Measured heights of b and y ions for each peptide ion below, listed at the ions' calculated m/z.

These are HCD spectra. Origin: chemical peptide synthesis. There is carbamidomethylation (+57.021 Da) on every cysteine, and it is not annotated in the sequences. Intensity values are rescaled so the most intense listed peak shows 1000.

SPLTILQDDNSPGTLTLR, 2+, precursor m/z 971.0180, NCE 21
175.119 [143] <y1>; 389.251 [286] <y3>; 399.224 [286] <b4>; 502.335 [143] <y4>; 512.308 [428] <b5>
625.392 [571] <b6>; 753.451 [286] <b7>; 757.457 [1000] <y7>; 844.489 [286] <y8>; 868.477 [143] <b8>
958.532 [286] <y9>; 983.504 [143] <b9>; 1073.559 [143] <y10>; 1184.579 [571] <b11>; 1188.585 [571] <y11>
1316.644 [714] <y12>; 1429.728 [857] <y13>; 1542.812 [143] <y14>; 1552.785 [143] <b15>

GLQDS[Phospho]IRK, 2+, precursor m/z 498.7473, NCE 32
147.113 [430] <y1>; 171.113 [1000] <b2>; 299.171 [250] <b3>; 303.214 [210] <y2>; 416.298 [270] <y3>
583.296 [360] <y4>; 698.323 [140] <y5>; 826.382 [80] <y6>

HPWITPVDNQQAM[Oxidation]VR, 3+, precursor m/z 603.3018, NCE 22
175.119 [250] <y1>; 235.119 [190] <b2>; 274.187 [70] <y2>; 310.663 [60] <y5++>; 366.695 [200] <b6++>
374.692 [180] <y6++>; 421.223 [260] <y3>; 431.714 [270] <y7++>; 489.227 [80] <y8++>; 492.260 [1000] <y4>
530.764 [190] <b9++>; 534.282 [90] <b4>; 538.761 [60] <y9++>; 587.288 [210] <y10++>; 594.793 [760] <b10++>
620.318 [910] <y5>; 635.330 [720] <b5>; 658.823 [110] <b11++>; 694.354 [60] <y12++>; 748.377 [240] <y6>
831.451 [440] <b7>; 946.478 [340] <b8>; 977.447 [240] <y8>; 1060.521 [70] <b9>